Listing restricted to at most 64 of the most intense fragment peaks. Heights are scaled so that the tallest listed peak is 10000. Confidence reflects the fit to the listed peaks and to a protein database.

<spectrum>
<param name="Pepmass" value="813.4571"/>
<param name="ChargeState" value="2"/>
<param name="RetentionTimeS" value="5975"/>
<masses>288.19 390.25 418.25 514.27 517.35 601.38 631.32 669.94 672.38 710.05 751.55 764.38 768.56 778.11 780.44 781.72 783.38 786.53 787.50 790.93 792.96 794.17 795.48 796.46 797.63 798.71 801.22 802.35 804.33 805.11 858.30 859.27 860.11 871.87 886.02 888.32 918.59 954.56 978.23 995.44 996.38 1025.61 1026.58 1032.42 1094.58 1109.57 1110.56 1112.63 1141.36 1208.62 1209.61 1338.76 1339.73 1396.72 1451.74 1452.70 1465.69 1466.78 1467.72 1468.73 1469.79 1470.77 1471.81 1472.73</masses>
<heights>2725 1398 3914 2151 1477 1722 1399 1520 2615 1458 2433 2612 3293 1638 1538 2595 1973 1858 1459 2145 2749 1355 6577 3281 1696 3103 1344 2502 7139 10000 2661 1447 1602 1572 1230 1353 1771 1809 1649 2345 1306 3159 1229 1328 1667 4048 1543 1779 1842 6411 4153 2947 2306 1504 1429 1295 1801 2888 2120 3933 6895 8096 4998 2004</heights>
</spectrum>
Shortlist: {"[TMTpro]-IVNHWASPELR": "confident"}
Elemental formula: C68[13C]7H117N19[15N]2O19
Error: -0.8 ppm
Share of listed intensity explained: 41%
From protein: Protein transport protein Sec16A (SEC16A, O15027)
Location: 308-318
Stretches of unproven order: P8-E9
Annotated peaks:
288.19 y2
514.27 y4
601.38 y5
672.38 y6
858.30 y7
995.44 y8
1109.57 y9
1208.62 y10
418.25 b1
517.35 b2
631.32 b3
768.56 b4
954.56 b5
1025.61 b6
1112.63 b7
1338.76 b9
669.94 b9(2+)
1451.74 b10
751.55 b4-NH3
1094.58 b7-H2O
390.25 a1
804.33 precursor-H2O(2+)
859.27 y7 M+1
996.38 y8 M+1
1026.58 b6 M+1
1110.56 y9 M+1
1339.73 b9 M+1
1452.70 b10 M+1

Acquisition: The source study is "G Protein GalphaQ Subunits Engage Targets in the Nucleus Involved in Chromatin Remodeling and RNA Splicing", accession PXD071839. Source species: Homo sapiens. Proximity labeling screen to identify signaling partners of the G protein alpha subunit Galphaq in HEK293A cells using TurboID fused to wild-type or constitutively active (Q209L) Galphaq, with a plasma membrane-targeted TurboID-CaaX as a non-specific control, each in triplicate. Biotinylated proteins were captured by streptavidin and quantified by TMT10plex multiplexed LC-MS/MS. Sample details: strain: HEK293A; material: cells; extract: streptavidin pulldown of biotinylated proteins; multiplexed conditions: Galphaq(Q209L)-TurboID, Galphaq(wild type)-TurboID, TurboID-CaaX control. The proteins were cleaved with trypsin. Acquired on Orbitrap Fusion with CID. MS2 resolution: low (0.5 m/z tolerance).